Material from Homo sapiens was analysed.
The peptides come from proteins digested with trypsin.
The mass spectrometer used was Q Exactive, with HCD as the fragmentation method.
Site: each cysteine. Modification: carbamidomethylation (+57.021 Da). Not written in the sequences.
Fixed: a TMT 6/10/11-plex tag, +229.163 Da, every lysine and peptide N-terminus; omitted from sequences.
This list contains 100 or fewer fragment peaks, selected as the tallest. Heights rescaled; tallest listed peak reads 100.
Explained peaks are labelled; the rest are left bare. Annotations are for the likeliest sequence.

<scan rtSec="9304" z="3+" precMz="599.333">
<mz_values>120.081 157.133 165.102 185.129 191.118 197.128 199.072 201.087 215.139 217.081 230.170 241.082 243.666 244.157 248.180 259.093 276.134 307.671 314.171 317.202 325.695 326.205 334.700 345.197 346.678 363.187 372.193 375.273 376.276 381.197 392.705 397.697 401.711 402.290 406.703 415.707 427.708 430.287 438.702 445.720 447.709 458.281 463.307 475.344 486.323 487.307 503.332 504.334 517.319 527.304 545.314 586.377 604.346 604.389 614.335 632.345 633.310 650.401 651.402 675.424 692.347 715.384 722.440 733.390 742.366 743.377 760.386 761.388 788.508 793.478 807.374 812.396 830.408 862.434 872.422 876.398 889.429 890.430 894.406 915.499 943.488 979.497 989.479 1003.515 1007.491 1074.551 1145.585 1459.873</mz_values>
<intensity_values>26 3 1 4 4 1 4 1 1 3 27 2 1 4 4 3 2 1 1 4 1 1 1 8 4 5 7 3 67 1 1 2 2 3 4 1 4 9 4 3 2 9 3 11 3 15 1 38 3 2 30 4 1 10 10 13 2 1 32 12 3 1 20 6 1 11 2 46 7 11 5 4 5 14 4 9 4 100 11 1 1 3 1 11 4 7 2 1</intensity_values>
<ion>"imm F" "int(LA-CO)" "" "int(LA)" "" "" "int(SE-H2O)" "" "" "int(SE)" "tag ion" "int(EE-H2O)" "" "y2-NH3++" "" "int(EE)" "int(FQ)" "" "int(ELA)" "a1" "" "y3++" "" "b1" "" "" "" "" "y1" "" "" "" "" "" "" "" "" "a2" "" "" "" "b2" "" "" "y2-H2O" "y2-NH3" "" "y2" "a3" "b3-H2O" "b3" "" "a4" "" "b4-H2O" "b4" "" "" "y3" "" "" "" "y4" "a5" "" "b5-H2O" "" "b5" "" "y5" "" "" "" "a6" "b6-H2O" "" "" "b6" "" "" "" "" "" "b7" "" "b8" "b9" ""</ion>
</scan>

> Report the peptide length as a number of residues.
The peptide has 12 residues.

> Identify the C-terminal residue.
Residue: lysine (K).

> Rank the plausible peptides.
DLSSEELAAFQK
Probability correct: 0.99
Other candidates: none in contention